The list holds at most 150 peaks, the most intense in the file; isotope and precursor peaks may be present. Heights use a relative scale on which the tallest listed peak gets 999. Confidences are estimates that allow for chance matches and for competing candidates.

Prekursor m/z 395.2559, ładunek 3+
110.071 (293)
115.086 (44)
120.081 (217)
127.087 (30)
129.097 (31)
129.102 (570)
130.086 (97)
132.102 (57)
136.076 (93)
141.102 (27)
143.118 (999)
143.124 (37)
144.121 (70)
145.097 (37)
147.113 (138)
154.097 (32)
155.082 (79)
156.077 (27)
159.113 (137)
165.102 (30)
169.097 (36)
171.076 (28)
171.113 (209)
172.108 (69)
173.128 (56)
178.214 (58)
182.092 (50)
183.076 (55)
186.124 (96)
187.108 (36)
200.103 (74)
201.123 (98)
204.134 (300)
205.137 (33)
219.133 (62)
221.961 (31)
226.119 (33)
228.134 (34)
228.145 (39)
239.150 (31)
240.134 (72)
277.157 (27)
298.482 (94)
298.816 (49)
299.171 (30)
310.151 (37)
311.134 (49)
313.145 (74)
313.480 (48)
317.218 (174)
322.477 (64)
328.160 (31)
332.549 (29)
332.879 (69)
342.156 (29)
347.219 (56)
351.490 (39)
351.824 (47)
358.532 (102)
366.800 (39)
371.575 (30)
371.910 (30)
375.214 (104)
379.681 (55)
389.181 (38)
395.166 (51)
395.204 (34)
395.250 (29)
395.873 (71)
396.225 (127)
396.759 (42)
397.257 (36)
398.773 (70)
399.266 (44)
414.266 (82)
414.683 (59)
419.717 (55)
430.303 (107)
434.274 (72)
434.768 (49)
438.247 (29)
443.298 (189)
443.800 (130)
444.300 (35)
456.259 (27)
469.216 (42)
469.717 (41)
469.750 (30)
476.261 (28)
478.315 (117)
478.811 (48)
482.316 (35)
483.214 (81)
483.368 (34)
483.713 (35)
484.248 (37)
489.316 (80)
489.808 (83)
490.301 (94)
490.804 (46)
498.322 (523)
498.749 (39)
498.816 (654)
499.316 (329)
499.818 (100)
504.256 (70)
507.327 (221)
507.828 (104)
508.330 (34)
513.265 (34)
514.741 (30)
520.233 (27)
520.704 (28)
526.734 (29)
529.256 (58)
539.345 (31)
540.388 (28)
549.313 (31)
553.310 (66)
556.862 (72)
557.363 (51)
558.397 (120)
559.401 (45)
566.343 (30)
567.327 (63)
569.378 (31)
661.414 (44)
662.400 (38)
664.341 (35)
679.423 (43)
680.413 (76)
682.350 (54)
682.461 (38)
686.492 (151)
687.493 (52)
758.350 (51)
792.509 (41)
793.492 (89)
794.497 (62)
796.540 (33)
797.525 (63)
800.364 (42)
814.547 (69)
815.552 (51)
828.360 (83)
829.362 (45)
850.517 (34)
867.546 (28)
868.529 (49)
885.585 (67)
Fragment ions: 147.113: y1; 204.134: y2; 317.218: y3; 159.113: y3^2; 430.303: y4; 558.397: y5; 686.492: y6; 814.547: y7; 885.585: y8; 443.298: y8^2; 507.327: y9^2; 556.862: y10^2; 371.575: y10^3; 171.113: b2; 299.171: b3; 867.546: b8; 434.274: b8^2; 129.102: y1-H2O; 130.086: y1-NH3; 186.124: y2-H2O; 187.108: y2-NH3; 797.525: y7-NH3; 399.266: y7-NH3^2; 498.816: y9-NH3^2; 850.517: b8-NH3; 143.118: a2; 172.108: internal-QA-CO; 200.103: internal-QA; 228.134: internal-VQ; 328.160: internal-QAQ; 456.259: internal-QAQK; 483.368: internal-KKIL; 144.121: a2 iso1; 205.137: y2 iso1; 371.910: y10^3 iso1; 443.800: y8^2 iso1; 444.300: y8^2 iso2; 499.316: y9-NH3^2 iso1; 499.818: y9-NH3^2 iso2; 507.828: y9^2 iso1; 508.330: y9^2 iso2; 557.363: y10^2 iso1; 559.401: y5 iso1; 687.493: y6 iso1; 815.552: y7 iso1
Leading candidate: AVQAQKKILGK 0.99
Elemental formula: C53H98N16O14
Backbone bonds with an ion: 10 of 10
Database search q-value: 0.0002
Protein: Tumor necrosis factor alpha-induced protein 8 (TNFAIP8, O95379)
Location: 22-32
Organism: Homo sapiens
Observed mass: 1182.746 Da

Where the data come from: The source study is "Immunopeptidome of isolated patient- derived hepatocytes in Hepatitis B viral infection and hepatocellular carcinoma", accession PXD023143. Material from Homo sapiens was analysed. Sample conditions: extract: HLA-I bound peptides (immunoprecipitation). Digestion enzyme: none used. Measured on Orbitrap Fusion Lumos (HCD).